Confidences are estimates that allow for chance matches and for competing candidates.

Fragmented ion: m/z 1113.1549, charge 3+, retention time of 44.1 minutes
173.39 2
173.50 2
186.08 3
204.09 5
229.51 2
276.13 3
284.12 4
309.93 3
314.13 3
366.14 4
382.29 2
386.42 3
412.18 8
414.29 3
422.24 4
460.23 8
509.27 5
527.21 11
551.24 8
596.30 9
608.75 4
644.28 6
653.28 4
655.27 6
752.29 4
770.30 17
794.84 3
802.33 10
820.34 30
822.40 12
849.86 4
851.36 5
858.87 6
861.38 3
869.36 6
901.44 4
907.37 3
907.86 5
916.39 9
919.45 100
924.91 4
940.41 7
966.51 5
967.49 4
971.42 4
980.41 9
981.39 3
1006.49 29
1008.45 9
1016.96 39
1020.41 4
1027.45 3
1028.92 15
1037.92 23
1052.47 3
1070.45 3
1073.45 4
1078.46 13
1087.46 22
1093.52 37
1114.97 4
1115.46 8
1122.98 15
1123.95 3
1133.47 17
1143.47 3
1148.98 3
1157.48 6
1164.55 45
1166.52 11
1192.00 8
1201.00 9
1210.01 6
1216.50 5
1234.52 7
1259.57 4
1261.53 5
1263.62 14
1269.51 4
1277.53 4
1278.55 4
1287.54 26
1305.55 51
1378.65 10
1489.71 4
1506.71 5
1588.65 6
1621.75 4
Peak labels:
y3 +FQK 422.24
y4 +S 509.27
y5 +S 596.30
y7 +PE 822.40
y8 +P 919.45
y8++ 460.23
y9 +S 1006.49
y10 +S 1093.52
y11 +A 1164.55
y12 +V 1263.62
y13 +D 1378.65
y14 +Q 1506.71
y15 +D 1621.75
y19++ 1016.96
y20++ +A 1052.47
y24++ 1259.57
b4 551.24
b7 +GPD 820.34
b10 +PTD 1133.47
b11 +T 1234.52
b12 +A 1305.55
b12++ 653.28
b15 +PGE 1588.65
b15++ 794.84
b16++ +Q 858.87
b17++ +D 916.39
b18++ +Q 980.41
b19++ +D 1037.92
b20++ +V 1087.46
b21++ +A 1122.98
b23++ +SS 1210.01
y8-H2O 901.44
y19-NH3++ 1008.45
b7-H2O 802.33
b10-H2O 1115.46
b11-H2O 1216.50
b11-H2O++ 608.75
b12-H2O 1287.54
b12-H2O++ 644.28
b16-H2O++ 849.86
b17-H2O++ 907.37
b17-NH3++ 907.86
b19-H2O++ 1028.92
b20-H2O++ 1078.46
b22-H2O++ 1157.48
b23-H2O++ 1201.00
internal-FQ 276.13
internal-PGE 284.12
internal-DPT 314.13
internal-PGEQ 412.18
internal-PGEQD 527.21
internal-PGEQDQ 655.27
Top candidate: EFHHGPDPTDTAPGEQDQDVASSPPESSFQK
Confidence: confident, 99%
Calculated monoisotopic mass: 3336.4443 Da
Error: -0.4 ppm
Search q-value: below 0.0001
Taxon: Mus musculus
Neutral mass: 3336.443 Da
Residues whose order the peaks leave open: E1-H4, G5-D7, P8-D10, P13-E15, P25-E26, F29-K31

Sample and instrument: Organism of origin: Mus musculus. Sample details: material: placental extracellular vesicles; time: embryonic day 10.5; extract: size exclusion chromatography EVs, gel band. Protein cleavage by trypsin. Acquisition was done on Orbitrap Fusion.